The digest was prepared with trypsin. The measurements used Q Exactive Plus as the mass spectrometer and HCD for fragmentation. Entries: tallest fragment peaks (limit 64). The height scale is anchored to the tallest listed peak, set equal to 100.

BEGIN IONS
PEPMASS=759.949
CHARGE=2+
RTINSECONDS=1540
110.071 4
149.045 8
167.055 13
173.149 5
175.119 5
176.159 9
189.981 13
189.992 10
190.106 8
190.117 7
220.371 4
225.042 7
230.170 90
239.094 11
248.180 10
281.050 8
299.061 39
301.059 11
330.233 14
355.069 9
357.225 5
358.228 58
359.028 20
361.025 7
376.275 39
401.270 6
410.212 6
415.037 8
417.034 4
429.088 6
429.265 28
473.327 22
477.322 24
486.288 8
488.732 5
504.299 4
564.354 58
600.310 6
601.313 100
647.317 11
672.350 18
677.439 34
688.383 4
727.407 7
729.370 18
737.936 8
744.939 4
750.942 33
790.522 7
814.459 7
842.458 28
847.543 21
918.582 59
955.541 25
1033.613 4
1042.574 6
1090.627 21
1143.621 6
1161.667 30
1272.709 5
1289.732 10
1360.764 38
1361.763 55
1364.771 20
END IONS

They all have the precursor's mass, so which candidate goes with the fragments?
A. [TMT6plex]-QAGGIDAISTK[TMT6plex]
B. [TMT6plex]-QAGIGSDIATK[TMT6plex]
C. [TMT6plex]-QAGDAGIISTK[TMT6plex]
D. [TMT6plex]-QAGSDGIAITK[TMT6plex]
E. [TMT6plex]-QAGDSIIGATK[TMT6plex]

[TMT6plex]-QAGDAGIISTK[TMT6plex], candidate C. Matches among the b and y ions: 14 for A, 10 for B, 20 for C, 10 for D and 12 for E.

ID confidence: confident
Fragment annotation: 230.17: intact tag, 330.23: a1, 358.23: b1, 376.28: y1, 401.27: a2, 429.27: b2, 477.32: y2, 486.29: b3, 564.35: y3, 601.31: b4, 672.35: b5, 677.44: y4, 729.37: b6, 750.94: prec-H2O^2, 790.52: y5, 814.46: a7, 842.46: b7, 847.54: y6, 918.58: y7, 955.54: b8, 1033.61: y8, 1042.57: b9, 1090.63: y9, 1143.62: b10, 1161.67: y10